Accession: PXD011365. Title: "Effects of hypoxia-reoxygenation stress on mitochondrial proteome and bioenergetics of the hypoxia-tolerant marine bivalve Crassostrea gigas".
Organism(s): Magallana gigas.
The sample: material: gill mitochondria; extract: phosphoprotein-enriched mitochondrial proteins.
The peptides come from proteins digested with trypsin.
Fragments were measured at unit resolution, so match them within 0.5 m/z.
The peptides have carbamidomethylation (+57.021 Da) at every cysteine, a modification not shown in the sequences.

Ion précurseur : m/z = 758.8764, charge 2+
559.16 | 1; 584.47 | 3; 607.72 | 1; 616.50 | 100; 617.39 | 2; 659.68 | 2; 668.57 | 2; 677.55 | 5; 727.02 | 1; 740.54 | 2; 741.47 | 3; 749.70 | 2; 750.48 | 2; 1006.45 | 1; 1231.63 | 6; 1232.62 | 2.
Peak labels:
y11	1231.63
y11^2	616.50
precursor-H2O^2	749.70
y11+i	1232.62
Shortlist:
  WVPQM[Oxidation]ADNAEVLK, 0.90
Modifications: oxidation on M5 | Elemental formula: C67H105N17O21S | Calculated mass: 1515.7392 Da | Mass error: -0.6 ppm | Share of listed intensity explained: 82% | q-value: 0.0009 | Stretches of unproven order: W1-V2, P3-K13